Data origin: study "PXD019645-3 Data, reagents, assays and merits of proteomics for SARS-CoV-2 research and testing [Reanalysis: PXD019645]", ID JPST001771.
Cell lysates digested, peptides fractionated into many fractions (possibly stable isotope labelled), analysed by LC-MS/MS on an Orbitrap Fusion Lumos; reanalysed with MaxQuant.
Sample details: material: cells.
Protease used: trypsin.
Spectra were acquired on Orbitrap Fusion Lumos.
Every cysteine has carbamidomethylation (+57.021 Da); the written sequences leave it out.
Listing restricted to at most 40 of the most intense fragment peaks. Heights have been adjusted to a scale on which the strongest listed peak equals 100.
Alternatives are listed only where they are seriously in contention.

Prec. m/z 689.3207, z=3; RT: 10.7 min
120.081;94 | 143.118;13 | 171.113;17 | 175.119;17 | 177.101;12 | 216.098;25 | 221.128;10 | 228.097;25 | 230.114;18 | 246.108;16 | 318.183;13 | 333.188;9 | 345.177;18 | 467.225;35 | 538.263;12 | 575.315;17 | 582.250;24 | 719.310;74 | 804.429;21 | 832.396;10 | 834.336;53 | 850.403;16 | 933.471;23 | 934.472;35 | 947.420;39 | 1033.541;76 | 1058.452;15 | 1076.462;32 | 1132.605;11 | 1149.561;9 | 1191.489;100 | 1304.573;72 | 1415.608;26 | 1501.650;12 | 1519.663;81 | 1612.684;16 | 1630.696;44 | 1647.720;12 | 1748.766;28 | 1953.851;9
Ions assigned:
y1 +R 175.119
y3 +YE 467.225
y4 +D 582.250
y5 +H 719.310
y6 +D 834.336
y7 +I 947.420
y8 +E 1076.462
y9 +D 1191.489
y10 +I 1304.573
y12 +SQ 1519.663
y13 +Q 1647.720
y14 +T 1748.766
b2 +LG 171.113
b3 +F 318.183
y8-H2O 1058.452
y11-NH3 1415.608
y12-H2O 1501.650
y13-NH3 1630.696
a2 143.118
int(QS) 216.098
int(TQ) 230.114
Imm-F 120.081
Putative peptide: LGFTQSQIDEIDHDYER
Confidence in the match: 0.99
Mods: none | Theoretical neutral mass: 2064.9389 Da | Share of listed intensity explained: 71% | Backbone bonds with an ion: 13 of 16 | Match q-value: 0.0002 | Neutral mass: 2064.940 Da